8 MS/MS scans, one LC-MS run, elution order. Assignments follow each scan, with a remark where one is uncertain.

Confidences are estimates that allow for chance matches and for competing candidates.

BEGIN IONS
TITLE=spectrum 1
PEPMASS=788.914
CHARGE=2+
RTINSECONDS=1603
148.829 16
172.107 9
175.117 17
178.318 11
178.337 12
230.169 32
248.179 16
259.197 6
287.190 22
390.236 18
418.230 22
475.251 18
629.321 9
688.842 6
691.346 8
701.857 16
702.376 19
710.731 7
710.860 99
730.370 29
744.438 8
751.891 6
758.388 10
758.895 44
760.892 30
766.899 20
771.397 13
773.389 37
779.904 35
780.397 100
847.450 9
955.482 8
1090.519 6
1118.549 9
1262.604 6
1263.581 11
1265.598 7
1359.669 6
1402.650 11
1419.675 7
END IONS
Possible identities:
1) (+229.16)-GMGPGTPAGYGR(+14.02)GR [probable]
PTMs: a TMT 6/10/11-plex tag on the N-terminus and methylation on R12; Formula: C64[13C]4H110N21[15N]O19S; Share of listed intensity explained: 48%
Peak labels: 175.117 is y1, 230.169 is intact tag, 259.197 is a1, 287.190 is b1, 390.236 is a2, 418.230 is b2, 475.251 is b3, 629.321 is b5, 701.857 is b13²⁺, 702.376 is a6, 730.370 is b6, 779.904 is precursor-H2O²⁺, 780.397 is precursor-NH3²⁺, 847.450 is y8, 955.482 is b9, 1118.549 is b10

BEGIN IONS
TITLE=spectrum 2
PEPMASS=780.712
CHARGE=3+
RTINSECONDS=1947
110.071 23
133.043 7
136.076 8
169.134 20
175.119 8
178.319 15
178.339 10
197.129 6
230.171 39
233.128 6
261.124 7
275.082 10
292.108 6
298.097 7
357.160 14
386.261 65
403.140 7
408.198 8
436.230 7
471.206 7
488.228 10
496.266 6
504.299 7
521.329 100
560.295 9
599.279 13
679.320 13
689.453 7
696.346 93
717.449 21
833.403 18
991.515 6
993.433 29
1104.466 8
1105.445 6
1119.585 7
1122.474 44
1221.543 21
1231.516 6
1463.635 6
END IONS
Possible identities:
1) YK(+229.16)PVC(+57.02)NQVEC(+57.02)HPYFNR [secure]
PTMs: a TMT 6/10/11-plex tag on K2, carbamidomethylation on C5 and carbamidomethylation on C10; Formula: C101[13C]4H155N28[15N]O28S2; Share of listed intensity explained: 80%; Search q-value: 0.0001
Peak labels: 110.071 is immonium H, 133.043 is immonium C(cam), 136.076 is immonium Y, 169.134 is int PV-CO, 175.119 is y1, 197.129 is int PV, 230.171 is intact tag, 233.128 is int PY-CO, 261.124 is int PY, 275.082 is int C(+57.02)N, 298.097 is int C(+57.02)H, 357.160 is int PVC(+57.02), 403.140 is int C(+57.02)NQ, 436.230 is y3, 496.266 is b6²⁺, 504.299 is b2-NH3, 521.329 is b2, 560.295 is b7²⁺, 679.320 is y5-NH3, 689.453 is a4, 696.346 is y5, 717.449 is b4, 833.403 is y6, 991.515 is b6, 993.433 is y7, 1104.466 is y8-H2O, 1105.445 is y8-NH3, 1119.585 is b7, 1122.474 is y8, 1221.543 is y9, 1463.635 is y11

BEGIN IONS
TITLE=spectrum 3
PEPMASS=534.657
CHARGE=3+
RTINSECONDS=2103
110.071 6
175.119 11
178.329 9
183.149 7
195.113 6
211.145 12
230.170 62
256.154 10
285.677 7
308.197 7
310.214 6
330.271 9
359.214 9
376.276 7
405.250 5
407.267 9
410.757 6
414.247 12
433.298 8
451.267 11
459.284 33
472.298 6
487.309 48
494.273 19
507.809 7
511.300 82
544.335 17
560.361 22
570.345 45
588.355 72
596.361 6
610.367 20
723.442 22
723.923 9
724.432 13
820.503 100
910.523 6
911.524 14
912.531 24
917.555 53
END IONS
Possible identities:
1) K(+229.16)ETPPPLVPPAAR [secure]
PTMs: a TMT 6/10/11-plex tag on K1; Formula: C71[13C]4H125N18[15N]O19; Share of listed intensity explained: 80%; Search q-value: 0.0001
Peak labels: 175.119 is y1, 183.149 is int PL-CO, 195.113 is int PP, 211.145 is int PL, 230.170 is intact tag, 256.154 is y5²⁺, 285.677 is b3-H2O²⁺, 308.197 is int PPL, 310.214 is int PLV, 330.271 is a1, 405.250 is int PPPL, 407.267 is int PPLV, 410.757 is y8²⁺, 414.247 is y4, 459.284 is y9²⁺, 487.309 is b2, 494.273 is y5-NH3, 507.809 is y10²⁺, 511.300 is y5, 560.361 is a3, 570.345 is b3-H2O, 588.355 is b3, 610.367 is y6, 820.503 is y8, 917.555 is y9

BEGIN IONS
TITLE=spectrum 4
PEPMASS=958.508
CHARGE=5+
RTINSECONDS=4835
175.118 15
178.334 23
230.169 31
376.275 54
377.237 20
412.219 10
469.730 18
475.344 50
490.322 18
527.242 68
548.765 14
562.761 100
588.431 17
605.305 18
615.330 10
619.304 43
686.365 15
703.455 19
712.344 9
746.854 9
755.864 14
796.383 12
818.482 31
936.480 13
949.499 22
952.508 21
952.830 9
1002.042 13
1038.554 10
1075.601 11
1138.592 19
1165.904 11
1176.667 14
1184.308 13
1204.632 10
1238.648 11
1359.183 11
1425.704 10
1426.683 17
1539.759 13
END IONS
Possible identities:
1) (+229.16)-QEQAHDDAIWSVAWGTN(+0.98)K(+229.16)K(+229.16)ENSETVVTGSLDDLVK(+229.16) [uncertain]
2) (+229.16)-QEQAHDDAIWSVAWGTNK(+229.16)K(+229.16)EN(+0.98)SETVVTGSLDDLVK(+229.16) [uncertain]
Peak labels under the best match: 230.169 is intact tag, 376.275 is y1, 412.219 is b5²⁺, 469.730 is b6²⁺, 475.344 is y2, 527.242 is b7²⁺, 562.761 is b8²⁺, 588.431 is y3, 615.330 is b3, 619.304 is b9²⁺, 686.365 is b4, 703.455 is y4, 712.344 is b10²⁺, 746.854 is b11-H2O²⁺, 755.864 is b11²⁺, 796.383 is b12-H2O²⁺, 818.482 is y5, 1176.667 is y9, 1238.648 is b27³⁺

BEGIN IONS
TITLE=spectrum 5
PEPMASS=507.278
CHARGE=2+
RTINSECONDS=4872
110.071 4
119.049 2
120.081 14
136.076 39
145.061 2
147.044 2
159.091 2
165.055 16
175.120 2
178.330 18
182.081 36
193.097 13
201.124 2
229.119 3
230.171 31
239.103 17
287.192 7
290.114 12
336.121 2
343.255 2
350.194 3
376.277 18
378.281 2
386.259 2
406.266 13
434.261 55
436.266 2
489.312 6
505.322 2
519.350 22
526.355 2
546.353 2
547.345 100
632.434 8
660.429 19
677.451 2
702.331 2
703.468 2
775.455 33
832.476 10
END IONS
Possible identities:
1) (+229.16)-GFLIDGY [secure]
PTMs: a TMT 6/10/11-plex tag on the N-terminus; Formula: C46[13C]4H73N8[15N]O13; Share of listed intensity explained: 77%; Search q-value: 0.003
Peak labels: 120.081 is immonium F, 136.076 is immonium Y, 182.081 is y1, 201.124 is int ID-CO, 229.119 is int ID, 230.171 is intact tag, 239.103 is y2, 287.192 is b1, 336.121 is y3-H2O, 406.266 is a2, 434.261 is b2, 519.350 is a3, 547.345 is b3, 632.434 is a4, 660.429 is b4, 775.455 is b5, 832.476 is b6

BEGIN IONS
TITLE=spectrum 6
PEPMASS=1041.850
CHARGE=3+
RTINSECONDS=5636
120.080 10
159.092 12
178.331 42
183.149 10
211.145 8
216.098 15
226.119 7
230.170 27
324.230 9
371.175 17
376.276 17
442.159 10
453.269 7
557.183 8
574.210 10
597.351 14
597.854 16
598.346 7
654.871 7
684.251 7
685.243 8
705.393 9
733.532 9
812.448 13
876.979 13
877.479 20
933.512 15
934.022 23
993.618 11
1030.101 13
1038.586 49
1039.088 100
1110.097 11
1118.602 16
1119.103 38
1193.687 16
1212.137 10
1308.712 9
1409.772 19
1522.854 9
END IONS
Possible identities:
1) NTGDADQWC(+57.02)PLLETLTDAEMEK(+229.16)K(+229.16) [secure]
PTMs: carbamidomethylation on C9, a TMT 6/10/11-plex tag on K22 and a TMT 6/10/11-plex tag on K23; Formula: C128[13C]8H217N31[15N]2O46S2; Share of listed intensity explained: 86%; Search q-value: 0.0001
Peak labels: 159.092 is immonium W, 183.149 is int PL-CO, 211.145 is int PL, 216.098 is b2, 230.170 is intact tag, 324.230 is int PLL, 371.175 is int C(+57.02)PL, 376.276 is y1, 442.159 is b5-NH3, 453.269 is int PLLE, 557.183 is b6-NH3, 574.210 is b6, 597.351 is y6²⁺, 597.854 is y6²⁺ 13C, 654.871 is y7²⁺, 685.243 is b7-NH3, 705.393 is y8²⁺, 733.532 is y2, 812.448 is y10²⁺, 876.979 is y11²⁺, 877.479 is y11²⁺ 13C, 933.512 is y12²⁺, 934.022 is y12²⁺ 13C, 993.618 is y4, 1038.586 is y14²⁺, 1039.088 is y14²⁺ 13C, 1110.097 is y15-NH3²⁺, 1118.602 is y15²⁺, 1119.103 is y15²⁺ 13C, 1193.687 is y6, 1308.712 is y7, 1409.772 is y8, 1522.854 is y9

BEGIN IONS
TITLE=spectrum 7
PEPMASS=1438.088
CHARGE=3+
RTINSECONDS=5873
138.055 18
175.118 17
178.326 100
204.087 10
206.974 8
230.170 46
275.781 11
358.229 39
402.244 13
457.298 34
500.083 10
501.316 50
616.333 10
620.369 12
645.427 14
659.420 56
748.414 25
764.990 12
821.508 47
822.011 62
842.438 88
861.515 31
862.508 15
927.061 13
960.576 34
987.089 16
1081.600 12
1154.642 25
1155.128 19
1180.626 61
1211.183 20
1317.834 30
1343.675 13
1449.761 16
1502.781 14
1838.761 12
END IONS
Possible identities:
1) (+229.16)-QVYQIVK(+229.16)PLNPNFC(+57.02)FLQC(+57.02)TSAYPLQPEDVNLR isolated at M+2 [probable]
PTMs: a TMT 6/10/11-plex tag on the N-terminus, a TMT 6/10/11-plex tag on K7, carbamidomethylation on C14 and carbamidomethylation on C18; Formula: C190[13C]8H307N47[15N]2O54S2; Share of listed intensity explained: 67%; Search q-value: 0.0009
Peak labels: 175.118 is y1, 230.170 is intact tag, 358.229 is b1, 402.244 is y3, 457.298 is b2, 501.316 is y4, 616.333 is y5, 620.369 is b3, 659.420 is b7²⁺, 748.414 is b4, 821.508 is b10²⁺, 822.011 is b10²⁺ 13C, 842.438 is y7, 861.515 is b5, 927.061 is b12²⁺, 960.576 is b6, 1180.626 is y10, 1317.834 is b7, 1343.675 is y11

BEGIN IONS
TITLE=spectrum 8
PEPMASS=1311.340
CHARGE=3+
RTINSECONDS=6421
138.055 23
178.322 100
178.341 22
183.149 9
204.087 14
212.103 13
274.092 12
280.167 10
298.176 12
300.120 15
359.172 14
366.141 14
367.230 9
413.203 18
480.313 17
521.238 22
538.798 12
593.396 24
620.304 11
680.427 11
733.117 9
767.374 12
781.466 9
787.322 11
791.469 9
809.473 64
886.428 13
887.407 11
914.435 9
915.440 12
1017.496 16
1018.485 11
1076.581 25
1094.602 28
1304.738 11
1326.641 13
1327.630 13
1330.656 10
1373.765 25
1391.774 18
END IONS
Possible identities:
1) (+229.16)-HLLSEPSTPLSPPGPGDVFFPSLDPVPDSPNFEVI isolated at M+2 [probable]
PTMs: a TMT 6/10/11-plex tag on the N-terminus; Formula: C180[13C]4H274N39[15N]O55; Share of listed intensity explained: 48%; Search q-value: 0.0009
Peak labels: 212.103 is int GPG, 280.167 is int PLS-H2O, 298.176 is int PLS, 300.120 is int PDS, 359.172 is int PNF, 367.230 is b1, 413.203 is int PSLD, 480.313 is b2, 521.238 is int PPGPGD, 538.798 is b8-H2O²⁺, 593.396 is b3, 680.427 is b4, 809.473 is b5, 1017.496 is y9, 1094.602 is b8, 1304.738 is b10, 1373.765 is b11-H2O, 1391.774 is b11

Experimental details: Source organism: Homo sapiens. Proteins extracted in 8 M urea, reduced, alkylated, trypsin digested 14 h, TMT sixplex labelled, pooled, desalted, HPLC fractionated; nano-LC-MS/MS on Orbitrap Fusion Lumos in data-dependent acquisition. Recorded for this sample: material: cultured cells. The enzyme used for digestion was trypsin. Acquisition details: instrument Orbitrap Fusion Lumos, fragmentation HCD.